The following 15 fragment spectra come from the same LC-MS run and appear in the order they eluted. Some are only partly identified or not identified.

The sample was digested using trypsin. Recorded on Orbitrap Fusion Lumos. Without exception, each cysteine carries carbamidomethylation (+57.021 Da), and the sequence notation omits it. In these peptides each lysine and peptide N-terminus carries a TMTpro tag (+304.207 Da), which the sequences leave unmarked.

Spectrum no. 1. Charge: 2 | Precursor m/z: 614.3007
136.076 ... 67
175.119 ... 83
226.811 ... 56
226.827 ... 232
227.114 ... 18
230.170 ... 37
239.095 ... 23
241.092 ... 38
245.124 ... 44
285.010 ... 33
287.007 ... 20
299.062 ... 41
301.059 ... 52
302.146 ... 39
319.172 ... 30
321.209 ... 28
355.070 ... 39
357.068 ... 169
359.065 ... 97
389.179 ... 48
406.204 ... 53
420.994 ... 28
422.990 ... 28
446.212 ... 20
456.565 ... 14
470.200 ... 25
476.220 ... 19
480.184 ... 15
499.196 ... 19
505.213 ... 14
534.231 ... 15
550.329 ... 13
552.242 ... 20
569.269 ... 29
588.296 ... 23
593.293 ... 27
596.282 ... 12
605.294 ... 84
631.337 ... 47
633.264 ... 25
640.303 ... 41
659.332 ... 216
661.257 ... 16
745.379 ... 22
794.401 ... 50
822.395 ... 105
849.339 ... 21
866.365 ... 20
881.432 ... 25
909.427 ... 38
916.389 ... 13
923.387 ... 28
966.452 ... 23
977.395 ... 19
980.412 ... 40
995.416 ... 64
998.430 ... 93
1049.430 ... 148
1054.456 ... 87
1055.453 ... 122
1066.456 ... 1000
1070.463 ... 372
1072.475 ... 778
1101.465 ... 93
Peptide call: GD(-18.01)EAYSGSR
Match confidence: 55%
Alternatives: GDE(-18.01)AYSGSR [35%]
Measured neutral mass: 1226.587 Da
Peak identities, taking the likeliest candidate:
175.119  y1
319.172  y3
406.204  y4
569.269  y5
640.303  y6
866.365  y8
588.296  b3
659.332  b4
822.395  b5
909.427  b6
966.452  b7
245.124  y2-NH3
302.146  y3-NH3
389.179  y4-NH3
552.242  y5-NH3
849.339  y8-NH3
631.337  a4
794.401  a5
881.432  a6
605.294  parent-H2O²⁺
136.076  Imm-Y

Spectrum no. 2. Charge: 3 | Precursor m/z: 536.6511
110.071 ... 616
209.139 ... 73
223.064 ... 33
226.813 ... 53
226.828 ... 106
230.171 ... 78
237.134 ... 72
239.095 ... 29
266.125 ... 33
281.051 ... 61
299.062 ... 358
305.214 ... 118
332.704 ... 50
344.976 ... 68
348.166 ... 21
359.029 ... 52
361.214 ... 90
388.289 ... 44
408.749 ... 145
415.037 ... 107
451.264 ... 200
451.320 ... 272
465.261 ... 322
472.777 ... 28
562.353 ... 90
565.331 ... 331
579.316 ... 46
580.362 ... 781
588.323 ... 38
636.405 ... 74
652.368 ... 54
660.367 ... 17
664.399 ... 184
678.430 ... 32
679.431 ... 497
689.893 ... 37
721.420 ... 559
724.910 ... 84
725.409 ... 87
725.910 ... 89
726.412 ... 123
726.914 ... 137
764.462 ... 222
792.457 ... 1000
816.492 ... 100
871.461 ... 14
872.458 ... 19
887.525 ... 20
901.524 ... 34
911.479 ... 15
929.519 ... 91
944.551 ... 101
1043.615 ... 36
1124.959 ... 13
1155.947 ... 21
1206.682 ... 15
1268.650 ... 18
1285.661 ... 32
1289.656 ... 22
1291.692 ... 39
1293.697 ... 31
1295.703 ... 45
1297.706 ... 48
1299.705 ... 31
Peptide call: PYVGAHVEK
Match confidence: 99%
Modifications: only the fixed ones
Molecular formula: C62[13C]14H120N14[15N]4O19
Monoisotopic mass: 1606.9328 Da
Intensity explained: 71%
Measured neutral mass: 1606.931 Da
Peak identities:
451.320  y1
580.362  y2
679.431  y3
816.492  y4
408.749  y4²⁺
887.525  y5
944.551  y6
472.777  y6²⁺
1043.615  y7
1206.682  y8
565.331  b2
664.399  b3
721.420  b4
792.457  b5
929.519  b6
465.261  b6²⁺
579.316  b8²⁺
562.353  y2-H2O
636.405  a3
764.462  a5
901.524  a6
209.139  internal HV-CO
237.134  internal HV
266.125  internal GAH
110.071  Imm-H
305.214  cleaved tag

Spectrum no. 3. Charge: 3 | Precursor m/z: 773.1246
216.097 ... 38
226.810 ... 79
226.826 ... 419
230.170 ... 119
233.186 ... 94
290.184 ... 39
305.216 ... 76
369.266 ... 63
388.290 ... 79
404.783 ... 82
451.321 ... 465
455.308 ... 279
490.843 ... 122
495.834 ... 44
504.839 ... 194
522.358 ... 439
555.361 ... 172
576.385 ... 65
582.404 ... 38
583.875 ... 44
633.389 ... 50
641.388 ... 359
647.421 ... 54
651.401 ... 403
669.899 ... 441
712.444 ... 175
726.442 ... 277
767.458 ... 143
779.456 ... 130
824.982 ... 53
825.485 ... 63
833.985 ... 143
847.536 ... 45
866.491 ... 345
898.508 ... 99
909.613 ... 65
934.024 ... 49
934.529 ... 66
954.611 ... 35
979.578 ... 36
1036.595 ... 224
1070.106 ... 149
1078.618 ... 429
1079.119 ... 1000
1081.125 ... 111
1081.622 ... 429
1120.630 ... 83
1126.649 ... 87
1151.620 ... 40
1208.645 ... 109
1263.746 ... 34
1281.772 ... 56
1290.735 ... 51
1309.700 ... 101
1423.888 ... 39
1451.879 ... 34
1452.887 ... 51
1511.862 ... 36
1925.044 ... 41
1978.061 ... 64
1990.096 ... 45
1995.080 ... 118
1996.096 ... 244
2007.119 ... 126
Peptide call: KATVTGDGLSQEAK
Match confidence: 99%
Modifications: only the fixed ones
Molecular formula: C82[13C]21H176N20[15N]6O32
Monoisotopic mass: 2316.3471 Da
Intensity explained: 55%
Measured neutral mass: 2316.352 Da
Peak identities:
451.321  y1
522.358  y2
651.401  y3
779.456  y4
866.491  y5
979.578  y6
1036.595  y7
1151.620  y8
1208.645  y9
1309.700  y10
369.266  b1²⁺
404.783  b2²⁺
909.613  b3
455.308  b3²⁺
504.839  b4²⁺
555.361  b5²⁺
583.875  b6²⁺
1281.772  b7
641.388  b7²⁺
669.899  b8²⁺
1451.879  b9
726.442  b9²⁺
833.985  b11²⁺
898.508  b12²⁺
934.024  b13²⁺
633.389  y3-H2O
495.834  b4-H2O²⁺
1263.746  b7-H2O
824.982  b11-H2O²⁺
825.485  b11-NH3²⁺
1423.888  a9
767.458  parent-NH3³⁺
216.097  internal SQ
305.216  cleaved tag
934.529  b13²⁺ 13C
1452.887  b9 13C

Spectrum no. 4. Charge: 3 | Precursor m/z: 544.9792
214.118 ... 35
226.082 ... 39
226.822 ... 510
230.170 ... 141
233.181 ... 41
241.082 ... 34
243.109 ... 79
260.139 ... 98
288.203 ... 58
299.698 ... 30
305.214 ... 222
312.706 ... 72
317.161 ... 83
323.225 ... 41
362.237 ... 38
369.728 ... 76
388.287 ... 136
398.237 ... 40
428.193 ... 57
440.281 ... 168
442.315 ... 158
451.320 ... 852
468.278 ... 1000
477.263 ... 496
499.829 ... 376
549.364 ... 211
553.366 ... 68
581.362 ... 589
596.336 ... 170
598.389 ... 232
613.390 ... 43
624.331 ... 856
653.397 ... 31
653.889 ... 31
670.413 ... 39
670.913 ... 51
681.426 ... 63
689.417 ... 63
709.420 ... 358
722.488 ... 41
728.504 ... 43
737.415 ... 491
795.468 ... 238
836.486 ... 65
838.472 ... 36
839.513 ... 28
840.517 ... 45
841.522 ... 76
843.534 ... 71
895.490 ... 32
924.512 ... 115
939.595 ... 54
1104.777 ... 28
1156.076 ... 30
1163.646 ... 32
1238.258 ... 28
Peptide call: YLQEGGT(-18.01)FK
Match confidence: 90%
Modifications: dehydration on T7
Molecular formula: C64[13C]14H119N13[15N]4O20
Monoisotopic mass: 1631.9168 Da
Intensity explained: 45%
Measured neutral mass: 1631.916 Da
Peak identities:
451.320  y1
598.389  y2
299.698  y2²⁺
681.426  y3
369.728  y4²⁺
795.468  y5
398.237  y5²⁺
924.512  y6
468.278  b1
581.362  b2
709.420  b3
895.490  b5
440.281  a1
553.366  a2
305.214  cleaved tag

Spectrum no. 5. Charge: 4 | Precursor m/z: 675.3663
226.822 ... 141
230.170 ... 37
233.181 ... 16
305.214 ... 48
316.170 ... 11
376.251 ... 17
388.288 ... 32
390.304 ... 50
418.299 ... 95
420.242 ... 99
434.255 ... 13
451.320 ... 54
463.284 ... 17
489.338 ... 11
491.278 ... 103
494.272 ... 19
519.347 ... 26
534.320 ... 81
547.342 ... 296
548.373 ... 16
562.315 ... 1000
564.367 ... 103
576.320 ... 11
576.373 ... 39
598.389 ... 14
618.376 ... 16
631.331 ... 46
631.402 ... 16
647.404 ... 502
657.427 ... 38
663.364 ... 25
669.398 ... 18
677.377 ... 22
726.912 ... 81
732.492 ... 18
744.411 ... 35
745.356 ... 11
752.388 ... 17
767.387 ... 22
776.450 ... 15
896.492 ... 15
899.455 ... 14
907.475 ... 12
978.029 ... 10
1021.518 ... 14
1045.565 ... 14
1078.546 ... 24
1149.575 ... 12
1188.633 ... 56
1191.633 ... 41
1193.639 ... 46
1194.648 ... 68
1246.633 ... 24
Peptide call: GS(+27.99)VSLKEDPAGNYIHYGVR
Match confidence: 20%
Alternatives: GSVS(+27.99)LKEDPAGNYIHYGVR [20%]
Measured neutral mass: 2697.436 Da
Peak identities, taking the likeliest candidate:
494.272  y4
631.331  y5
316.170  y5²⁺
744.411  y6
907.475  y7
1021.518  y8
1078.546  y9
1149.575  y10
1246.633  y11
663.364  b4
776.450  b5
669.398  b7²⁺
726.912  b8²⁺
896.492  b12²⁺
978.029  b13²⁺
305.214  cleaved tag

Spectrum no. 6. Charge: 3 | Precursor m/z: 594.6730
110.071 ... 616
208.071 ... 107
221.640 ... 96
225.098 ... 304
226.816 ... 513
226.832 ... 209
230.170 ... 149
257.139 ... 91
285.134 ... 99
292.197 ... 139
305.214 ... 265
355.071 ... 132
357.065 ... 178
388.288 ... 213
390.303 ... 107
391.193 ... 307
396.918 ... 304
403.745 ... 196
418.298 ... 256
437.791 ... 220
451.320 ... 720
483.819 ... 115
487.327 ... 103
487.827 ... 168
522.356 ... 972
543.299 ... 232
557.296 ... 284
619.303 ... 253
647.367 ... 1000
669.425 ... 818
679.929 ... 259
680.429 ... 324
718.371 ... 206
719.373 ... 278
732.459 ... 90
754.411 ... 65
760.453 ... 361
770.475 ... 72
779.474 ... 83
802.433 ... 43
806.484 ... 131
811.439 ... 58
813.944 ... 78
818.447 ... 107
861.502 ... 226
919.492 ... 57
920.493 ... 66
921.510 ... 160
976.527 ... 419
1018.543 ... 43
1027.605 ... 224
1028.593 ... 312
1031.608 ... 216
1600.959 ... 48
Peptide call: INDLTN(+0.98)HFAK
Match confidence: 99%
Modifications: deamidation on N6
Molecular formula: C68[13C]14H130N16[15N]4O23
Monoisotopic mass: 1780.9969 Da
Intensity explained: 52%
Measured neutral mass: 1780.997 Da
Peak identities:
451.320  y1
522.356  y2
669.425  y3
806.484  y4
403.745  y4²⁺
921.510  y5
418.298  b1
647.367  b3
760.453  b4
861.502  b5
976.527  b6
557.296  b7²⁺
390.303  a1
732.459  a4
257.139  internal HF-CO
285.134  internal HF
110.071  Imm-H
305.214  cleaved tag

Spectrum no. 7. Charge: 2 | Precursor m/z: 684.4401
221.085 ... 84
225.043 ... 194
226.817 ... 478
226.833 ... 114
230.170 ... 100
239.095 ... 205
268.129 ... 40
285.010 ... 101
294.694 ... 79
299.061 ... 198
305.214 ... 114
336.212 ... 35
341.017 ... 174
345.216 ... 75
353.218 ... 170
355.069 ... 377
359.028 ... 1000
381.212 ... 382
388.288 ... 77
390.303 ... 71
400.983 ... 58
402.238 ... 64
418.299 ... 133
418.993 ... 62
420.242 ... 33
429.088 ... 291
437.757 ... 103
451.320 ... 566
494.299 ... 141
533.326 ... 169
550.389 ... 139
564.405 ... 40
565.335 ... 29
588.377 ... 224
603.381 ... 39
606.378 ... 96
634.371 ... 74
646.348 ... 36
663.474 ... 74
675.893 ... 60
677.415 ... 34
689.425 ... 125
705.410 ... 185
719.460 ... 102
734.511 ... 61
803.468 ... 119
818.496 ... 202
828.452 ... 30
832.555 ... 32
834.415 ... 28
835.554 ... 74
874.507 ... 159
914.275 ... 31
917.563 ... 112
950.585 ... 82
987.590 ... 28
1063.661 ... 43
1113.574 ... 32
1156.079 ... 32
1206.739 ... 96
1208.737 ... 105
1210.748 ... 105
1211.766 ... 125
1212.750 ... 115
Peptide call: IN(+0.98)TAIVK
Match confidence: 99%
Modifications: deamidation on N2
Molecular formula: C50[13C]14H112N10[15N]4O17
Monoisotopic mass: 1366.8681 Da
Intensity explained: 26%
Measured neutral mass: 1366.866 Da
Peak identities:
451.320  y1
550.389  y2
663.474  y3
734.511  y4
835.554  y5
950.585  y6
418.299  b1
533.326  b2
634.371  b3
705.410  b4
818.496  b5
917.563  b6
390.303  a1
606.378  a3
677.415  a4
305.214  cleaved tag

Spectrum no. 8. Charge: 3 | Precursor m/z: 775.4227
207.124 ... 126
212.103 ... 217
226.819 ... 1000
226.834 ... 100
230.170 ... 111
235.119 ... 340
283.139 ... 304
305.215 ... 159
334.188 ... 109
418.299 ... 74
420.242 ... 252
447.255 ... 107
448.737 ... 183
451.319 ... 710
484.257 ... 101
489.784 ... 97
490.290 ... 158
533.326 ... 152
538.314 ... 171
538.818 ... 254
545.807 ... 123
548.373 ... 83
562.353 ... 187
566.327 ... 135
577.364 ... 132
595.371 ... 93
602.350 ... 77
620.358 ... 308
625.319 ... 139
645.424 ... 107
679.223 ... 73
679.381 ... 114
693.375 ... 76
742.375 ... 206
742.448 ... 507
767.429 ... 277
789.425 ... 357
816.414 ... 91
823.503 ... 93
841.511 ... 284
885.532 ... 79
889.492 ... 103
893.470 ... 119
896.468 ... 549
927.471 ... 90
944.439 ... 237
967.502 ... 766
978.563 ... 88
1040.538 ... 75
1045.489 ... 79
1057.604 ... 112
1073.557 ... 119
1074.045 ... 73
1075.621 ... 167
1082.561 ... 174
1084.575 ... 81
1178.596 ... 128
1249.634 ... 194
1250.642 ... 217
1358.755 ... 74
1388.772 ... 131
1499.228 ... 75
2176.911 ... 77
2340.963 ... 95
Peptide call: not identified
Measured neutral mass: 2323.246 Da

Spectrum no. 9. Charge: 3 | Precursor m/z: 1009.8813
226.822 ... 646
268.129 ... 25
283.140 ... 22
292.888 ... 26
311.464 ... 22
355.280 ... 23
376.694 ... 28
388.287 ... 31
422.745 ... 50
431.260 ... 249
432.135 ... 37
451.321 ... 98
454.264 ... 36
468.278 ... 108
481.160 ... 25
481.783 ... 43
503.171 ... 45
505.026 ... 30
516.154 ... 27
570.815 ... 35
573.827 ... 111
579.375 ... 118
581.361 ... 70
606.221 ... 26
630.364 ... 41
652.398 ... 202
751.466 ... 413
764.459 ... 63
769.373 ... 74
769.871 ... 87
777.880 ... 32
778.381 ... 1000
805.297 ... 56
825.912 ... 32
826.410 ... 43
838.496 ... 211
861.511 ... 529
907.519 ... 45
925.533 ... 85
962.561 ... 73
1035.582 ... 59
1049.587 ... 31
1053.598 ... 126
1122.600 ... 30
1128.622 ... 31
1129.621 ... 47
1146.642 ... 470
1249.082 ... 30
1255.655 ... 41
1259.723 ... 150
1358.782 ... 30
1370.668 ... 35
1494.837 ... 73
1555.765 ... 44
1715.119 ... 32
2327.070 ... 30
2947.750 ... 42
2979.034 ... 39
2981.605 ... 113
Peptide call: YLAVSSQSDDNALVLPSTPGQQK with an M+1 precursor
Match confidence: 99%
Modifications: only the fixed ones
Molecular formula: C120[13C]14H218N30[15N]4O44
Monoisotopic mass: 3025.6217 Da
Intensity explained: 57%
Measured neutral mass: 3026.622 Da (M+1 peak)
Peak identities:
451.321  y1
579.375  y2
764.459  y4
861.511  y5
431.260  y5²⁺
962.561  y6
481.783  y6²⁺
1049.587  y7
1146.642  y8
573.827  y8²⁺
1259.723  y9
630.364  y9²⁺
1358.782  y10
468.278  b1
581.361  b2
652.398  b3
751.466  b4
838.496  b5
925.533  b6
1053.598  b7
1255.655  b9
1370.668  b10
1555.765  b12
422.745  y5-NH3²⁺
1128.622  y8-H2O
1129.621  y8-NH3
907.519  b6-H2O
1035.582  b7-H2O
1122.600  b8-H2O
283.140  internal PGQ
432.135  internal SDDN

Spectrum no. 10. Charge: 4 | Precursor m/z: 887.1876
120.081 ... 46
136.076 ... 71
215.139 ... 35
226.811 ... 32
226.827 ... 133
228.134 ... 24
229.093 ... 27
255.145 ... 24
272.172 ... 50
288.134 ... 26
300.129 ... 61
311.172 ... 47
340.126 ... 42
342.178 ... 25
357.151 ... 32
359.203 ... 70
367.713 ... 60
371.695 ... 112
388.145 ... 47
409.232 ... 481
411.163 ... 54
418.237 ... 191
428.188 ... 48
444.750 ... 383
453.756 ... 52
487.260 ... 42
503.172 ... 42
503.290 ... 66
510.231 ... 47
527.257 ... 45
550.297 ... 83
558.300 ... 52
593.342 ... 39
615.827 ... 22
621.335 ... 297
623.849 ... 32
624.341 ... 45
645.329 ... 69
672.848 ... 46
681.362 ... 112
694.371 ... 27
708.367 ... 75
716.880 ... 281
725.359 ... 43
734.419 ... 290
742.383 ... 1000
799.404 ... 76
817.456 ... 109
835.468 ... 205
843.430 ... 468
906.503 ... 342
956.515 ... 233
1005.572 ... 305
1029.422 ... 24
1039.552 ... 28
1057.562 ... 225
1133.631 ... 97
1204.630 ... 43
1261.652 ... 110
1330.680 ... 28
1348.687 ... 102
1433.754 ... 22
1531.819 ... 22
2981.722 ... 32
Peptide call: MNALTAVQNNAVDSGQDYSGFTLTPSAQSPR with an M+1 precursor
Match confidence: 99%
Modifications: only the fixed ones
Molecular formula: C144[13C]7H239N41[15N]2O53S
Monoisotopic mass: 3543.7225 Da
Intensity explained: 66%
Measured neutral mass: 3544.721 Da (M+1 peak)
Peak identities:
272.172  y2
359.203  y3
487.260  y4
558.300  y5
645.329  y6
742.383  y7
371.695  y7²⁺
843.430  y8
956.515  y9
1057.562  y10
1204.630  y11
1261.652  y12
1348.687  y13
550.297  b2
621.335  b3
734.419  b4
835.468  b5
906.503  b6
1005.572  b7
1133.631  b8
1531.819  b12
255.145  y2-NH3
342.178  y3-NH3
725.359  y7-NH3
1039.552  y10-H2O
1330.680  y13-H2O
817.456  b5-H2O
593.342  a3
215.139  internal LT
228.134  internal VQ
229.093  internal NN
300.129  internal NNA
357.151  internal QNN
388.145  internal DSGQ
428.188  internal QNNA
120.081  Imm-F
136.076  Imm-Y

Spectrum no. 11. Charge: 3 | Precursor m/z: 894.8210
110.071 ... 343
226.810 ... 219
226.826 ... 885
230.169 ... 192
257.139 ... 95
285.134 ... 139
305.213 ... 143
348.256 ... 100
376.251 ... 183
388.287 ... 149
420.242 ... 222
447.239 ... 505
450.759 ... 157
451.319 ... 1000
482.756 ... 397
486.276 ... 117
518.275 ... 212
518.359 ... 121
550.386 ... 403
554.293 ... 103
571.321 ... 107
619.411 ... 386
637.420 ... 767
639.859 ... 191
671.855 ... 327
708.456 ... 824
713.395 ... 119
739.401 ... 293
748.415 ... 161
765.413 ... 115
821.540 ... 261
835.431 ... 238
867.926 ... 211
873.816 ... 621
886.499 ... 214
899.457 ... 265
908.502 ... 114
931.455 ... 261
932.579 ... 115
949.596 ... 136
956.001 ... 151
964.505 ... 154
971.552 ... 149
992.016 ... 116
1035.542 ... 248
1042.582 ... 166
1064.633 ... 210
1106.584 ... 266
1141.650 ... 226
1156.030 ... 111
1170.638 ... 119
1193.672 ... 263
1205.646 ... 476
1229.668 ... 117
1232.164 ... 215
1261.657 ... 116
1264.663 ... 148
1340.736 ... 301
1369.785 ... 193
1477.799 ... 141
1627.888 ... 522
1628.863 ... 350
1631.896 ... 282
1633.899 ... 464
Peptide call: unassigned
Measured neutral mass: 2681.441 Da

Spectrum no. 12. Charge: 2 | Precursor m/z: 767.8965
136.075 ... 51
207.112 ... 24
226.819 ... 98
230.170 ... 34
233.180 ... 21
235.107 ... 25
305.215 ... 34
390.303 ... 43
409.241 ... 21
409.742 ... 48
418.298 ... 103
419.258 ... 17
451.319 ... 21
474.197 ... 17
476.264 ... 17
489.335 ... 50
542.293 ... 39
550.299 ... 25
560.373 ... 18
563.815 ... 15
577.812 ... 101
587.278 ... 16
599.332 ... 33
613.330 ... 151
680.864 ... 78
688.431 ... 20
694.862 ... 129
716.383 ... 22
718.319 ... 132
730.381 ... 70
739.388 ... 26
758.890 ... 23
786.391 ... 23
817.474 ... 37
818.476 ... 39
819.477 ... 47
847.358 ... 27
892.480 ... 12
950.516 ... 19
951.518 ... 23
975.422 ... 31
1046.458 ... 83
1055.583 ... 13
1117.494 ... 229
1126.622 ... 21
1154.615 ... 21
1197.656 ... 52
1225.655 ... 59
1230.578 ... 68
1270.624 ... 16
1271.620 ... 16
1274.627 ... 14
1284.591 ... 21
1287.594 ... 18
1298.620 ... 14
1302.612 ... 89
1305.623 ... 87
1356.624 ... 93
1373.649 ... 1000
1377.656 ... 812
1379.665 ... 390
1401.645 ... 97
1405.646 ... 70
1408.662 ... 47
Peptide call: no reliable match
Measured neutral mass: 1533.778 Da

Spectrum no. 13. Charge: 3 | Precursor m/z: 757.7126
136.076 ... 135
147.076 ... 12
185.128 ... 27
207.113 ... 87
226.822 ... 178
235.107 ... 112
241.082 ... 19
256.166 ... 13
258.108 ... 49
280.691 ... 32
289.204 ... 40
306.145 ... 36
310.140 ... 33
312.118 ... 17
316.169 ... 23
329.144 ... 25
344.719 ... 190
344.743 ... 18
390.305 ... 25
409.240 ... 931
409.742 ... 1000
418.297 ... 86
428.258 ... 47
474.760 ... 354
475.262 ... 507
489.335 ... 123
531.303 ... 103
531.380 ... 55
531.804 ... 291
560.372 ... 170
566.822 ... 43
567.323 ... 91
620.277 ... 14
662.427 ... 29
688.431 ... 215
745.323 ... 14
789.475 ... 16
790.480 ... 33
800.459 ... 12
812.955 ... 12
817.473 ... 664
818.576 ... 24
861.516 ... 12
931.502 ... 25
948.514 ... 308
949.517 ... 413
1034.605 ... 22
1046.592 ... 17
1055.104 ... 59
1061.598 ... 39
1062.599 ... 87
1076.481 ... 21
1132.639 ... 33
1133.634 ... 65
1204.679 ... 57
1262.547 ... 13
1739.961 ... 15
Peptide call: IIMQAFDADGNAVMNEAR with an M+1 precursor
Match confidence: 70%
Measured neutral mass: 2270.116 Da (M+1 peak)
Peak identities:
620.277  y5
1076.481  y10
1262.547  y12
418.297  b1
531.380  b2
662.427  b3
790.480  b4
861.516  b5
390.305  a1

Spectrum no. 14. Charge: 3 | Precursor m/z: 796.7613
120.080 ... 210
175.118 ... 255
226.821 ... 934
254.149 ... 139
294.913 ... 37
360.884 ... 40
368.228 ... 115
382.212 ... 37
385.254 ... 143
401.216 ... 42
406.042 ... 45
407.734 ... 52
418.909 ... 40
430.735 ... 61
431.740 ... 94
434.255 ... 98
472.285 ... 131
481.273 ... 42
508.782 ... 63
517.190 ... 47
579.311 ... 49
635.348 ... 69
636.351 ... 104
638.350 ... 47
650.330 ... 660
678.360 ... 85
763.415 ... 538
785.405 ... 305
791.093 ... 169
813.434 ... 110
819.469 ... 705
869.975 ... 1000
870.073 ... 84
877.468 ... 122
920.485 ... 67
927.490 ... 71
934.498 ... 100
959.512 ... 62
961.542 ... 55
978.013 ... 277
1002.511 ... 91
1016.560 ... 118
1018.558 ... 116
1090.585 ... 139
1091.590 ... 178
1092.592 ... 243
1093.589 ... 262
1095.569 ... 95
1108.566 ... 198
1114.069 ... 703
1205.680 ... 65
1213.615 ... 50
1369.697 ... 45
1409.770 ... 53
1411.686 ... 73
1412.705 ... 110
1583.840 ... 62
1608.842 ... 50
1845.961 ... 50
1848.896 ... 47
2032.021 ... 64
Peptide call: unassigned
Measured neutral mass: 2387.262 Da

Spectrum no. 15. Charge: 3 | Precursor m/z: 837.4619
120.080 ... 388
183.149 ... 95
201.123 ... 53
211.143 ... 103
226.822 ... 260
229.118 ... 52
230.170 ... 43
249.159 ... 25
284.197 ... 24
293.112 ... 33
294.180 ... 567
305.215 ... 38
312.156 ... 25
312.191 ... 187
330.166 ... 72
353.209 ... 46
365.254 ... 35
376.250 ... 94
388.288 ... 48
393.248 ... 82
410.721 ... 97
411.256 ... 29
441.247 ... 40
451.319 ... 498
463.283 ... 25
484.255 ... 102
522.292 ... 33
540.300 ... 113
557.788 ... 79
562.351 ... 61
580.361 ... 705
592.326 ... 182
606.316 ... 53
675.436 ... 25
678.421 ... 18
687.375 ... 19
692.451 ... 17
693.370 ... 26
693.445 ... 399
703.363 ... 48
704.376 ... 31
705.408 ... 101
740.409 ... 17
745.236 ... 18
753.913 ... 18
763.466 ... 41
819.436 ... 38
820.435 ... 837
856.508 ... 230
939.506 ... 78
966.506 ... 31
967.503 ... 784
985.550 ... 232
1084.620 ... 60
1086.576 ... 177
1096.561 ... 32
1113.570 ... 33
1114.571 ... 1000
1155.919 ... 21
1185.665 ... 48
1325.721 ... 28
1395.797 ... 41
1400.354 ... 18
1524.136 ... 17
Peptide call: ASELDFFPLTVEYIEK with an M+1 precursor
Match confidence: 99%
Modifications: only the fixed ones
Molecular formula: C106[13C]14H183N19[15N]4O34
Monoisotopic mass: 2508.3649 Da
Intensity explained: 84%
Measured neutral mass: 2509.364 Da (M+1 peak)
Peak identities:
451.319  y1
580.361  y2
693.445  y3
856.508  y4
985.550  y5
1084.620  y6
1185.665  y7
1395.797  y9
376.250  b1
463.283  b2
592.326  b3
705.408  b4
820.435  b5
967.503  b6
1114.571  b7
562.351  y2-H2O
675.436  y3-H2O
1096.561  b7-H2O
939.506  a6
1086.576  a7
183.149  internal PL-CO
201.123  internal TV
211.143  internal PL
229.118  internal LD
293.112  internal EY
294.180  internal PLT-H2O
312.156  internal SEL-H2O
312.191  internal PLT
330.166  internal SEL
411.256  internal PLTV
540.300  internal PLTVE
703.363  internal PLTVEY
120.080  Imm-F
305.215  cleaved tag